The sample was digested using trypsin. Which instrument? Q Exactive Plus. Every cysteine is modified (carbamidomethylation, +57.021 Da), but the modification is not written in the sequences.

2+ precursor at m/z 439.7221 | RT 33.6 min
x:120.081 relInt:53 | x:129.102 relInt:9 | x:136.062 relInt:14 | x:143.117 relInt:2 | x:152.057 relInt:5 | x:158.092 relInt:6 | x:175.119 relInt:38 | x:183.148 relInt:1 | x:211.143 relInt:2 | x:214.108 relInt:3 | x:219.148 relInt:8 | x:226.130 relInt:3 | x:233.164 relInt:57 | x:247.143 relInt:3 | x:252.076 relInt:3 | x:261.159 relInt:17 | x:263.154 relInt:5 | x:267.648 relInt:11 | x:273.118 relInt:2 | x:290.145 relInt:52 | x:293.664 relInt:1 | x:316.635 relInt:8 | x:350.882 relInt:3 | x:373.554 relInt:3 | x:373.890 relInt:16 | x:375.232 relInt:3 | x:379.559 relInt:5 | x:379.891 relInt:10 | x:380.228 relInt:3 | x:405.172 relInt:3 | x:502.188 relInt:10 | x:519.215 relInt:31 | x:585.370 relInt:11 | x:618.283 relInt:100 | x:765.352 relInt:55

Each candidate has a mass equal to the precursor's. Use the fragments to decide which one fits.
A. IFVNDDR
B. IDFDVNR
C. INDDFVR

A fits best. Matched b and y ions by option: 7 for A, 2 for B and 2 for C.

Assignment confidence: 99%
Peak identities: 175.119 is y1 +R; 290.145 is y2 +D; 405.172 is y3 +D; 519.215 is y4 +N; 618.283 is y5 +V; 765.352 is y6 +F; 261.159 is b2 +IF; 158.092 is y1-NH3; 273.118 is y2-NH3; 502.188 is y4-NH3; 233.164 is a2; 219.148 is internal FV-CO; 247.143 is internal FV; 120.081 is imm F